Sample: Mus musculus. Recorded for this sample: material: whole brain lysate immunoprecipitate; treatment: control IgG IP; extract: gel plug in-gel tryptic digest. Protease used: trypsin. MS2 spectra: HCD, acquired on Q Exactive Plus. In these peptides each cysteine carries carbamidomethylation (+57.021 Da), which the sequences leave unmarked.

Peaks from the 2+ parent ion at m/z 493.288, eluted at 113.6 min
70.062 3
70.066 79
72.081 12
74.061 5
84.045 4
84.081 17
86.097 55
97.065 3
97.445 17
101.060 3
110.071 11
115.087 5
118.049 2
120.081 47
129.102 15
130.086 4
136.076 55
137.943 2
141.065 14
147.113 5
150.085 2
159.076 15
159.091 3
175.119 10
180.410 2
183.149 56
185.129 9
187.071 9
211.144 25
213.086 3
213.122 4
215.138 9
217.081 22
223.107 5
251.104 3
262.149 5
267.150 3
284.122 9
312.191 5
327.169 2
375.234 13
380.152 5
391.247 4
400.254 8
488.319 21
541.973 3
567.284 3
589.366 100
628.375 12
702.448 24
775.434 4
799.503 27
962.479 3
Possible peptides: {"ADPLTILSR": "99%"}
Bond coverage: 7 of 8 | Source protein: Pannexin-2 (Panx2, Q6IMP4) | Taxon: Mus musculus | Order taken from the database: A1-D2
Peak assignments: y5 at 589.366, immonium P at 70.066, internal PL-CO at 183.149, immonium L/I at 86.097, y7 at 799.503, internal PL at 211.144, y6 at 702.448, y4 at 488.319, a2 at 159.076, y3 at 375.234, y1 at 175.119, b3 at 284.122, b2 at 187.071, internal LT at 215.138, y7^2+ at 400.254, internal PLT at 312.191, immonium T at 74.061, y2 at 262.149, y7-H2O^2+ at 391.247, internal DP at 213.086